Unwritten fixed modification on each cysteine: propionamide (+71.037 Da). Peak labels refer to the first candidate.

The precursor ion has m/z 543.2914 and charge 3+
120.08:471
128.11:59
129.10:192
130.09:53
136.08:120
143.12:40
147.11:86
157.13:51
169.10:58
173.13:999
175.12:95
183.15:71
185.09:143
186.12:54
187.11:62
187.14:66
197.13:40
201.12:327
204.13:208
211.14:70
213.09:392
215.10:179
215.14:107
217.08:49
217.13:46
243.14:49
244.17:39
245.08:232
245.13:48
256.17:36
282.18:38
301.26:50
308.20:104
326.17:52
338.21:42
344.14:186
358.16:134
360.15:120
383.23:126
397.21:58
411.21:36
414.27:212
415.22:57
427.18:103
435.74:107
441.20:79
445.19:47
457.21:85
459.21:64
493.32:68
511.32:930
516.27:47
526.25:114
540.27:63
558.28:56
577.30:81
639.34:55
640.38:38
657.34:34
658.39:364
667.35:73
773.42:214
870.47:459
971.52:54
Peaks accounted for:
* 147.11 = y(1) +K
* 204.13 = y(2) +G
* 414.27 = y(4) +PI
* 511.32 = y(5) +P
* 256.17 = y(5)++
* 658.39 = y(6) +F
* 773.42 = y(7) +D
* 870.47 = y(8) +P
* 435.74 = y(8)++
* 971.52 = y(9) +T
* 201.12 = b(2) +SI
* 415.22 = b(4) +VD
* 657.34 = b(6) +EL
* 129.10 = y(1)-H2O
* 130.09 = y(1)-NH3
* 186.12 = y(2)-H2O
* 187.11 = y(2)-NH3
* 282.18 = b(3)-H2O
* 397.21 = b(4)-H2O
* 526.25 = b(5)-H2O
* 173.13 = a(2)
* 183.15 = internal-PI-CO
* 185.09 = internal-PD-CO
* 187.14 = internal-LT-CO
* 197.13 = internal-LT-H2O
* 211.14 = internal-PI
* 213.09 = internal-PD
* 215.10 = internal-VD
* 215.14 = internal-LT
* 217.08 = internal-DE-CO
* 217.13 = internal-FP-CO
* 243.14 = internal-EL
* 245.08 = internal-DE
* 245.13 = internal-FP
* 308.20 = internal-PPI
* 344.14 = internal-VDE
* 358.16 = internal-DEL
* 360.15 = internal-PDF
* 667.35 = internal-PDFPPI
* 120.08 = imm. F
Best hit: SIVDELTPDFPPIGK (confidence 0.99)
Formula: C75H118N16O24; Monoisotopic mass: 1626.8505 Da; Precursor error: +1.2 ppm; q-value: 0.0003; Protein match: Guanine nucleotide-binding protein subunit beta-like protein (PANT1444_LOCUS20531, A0A7S0I4M9); Precursor neutral mass: 1626.852 Da; Order not shown by the fragments: S1-I2, V3-D4, E5-L6, P12-I13

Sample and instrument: Conditions of this sample: method: Q Exactive HF. Digested with trypsin. Dissociation method: HCD.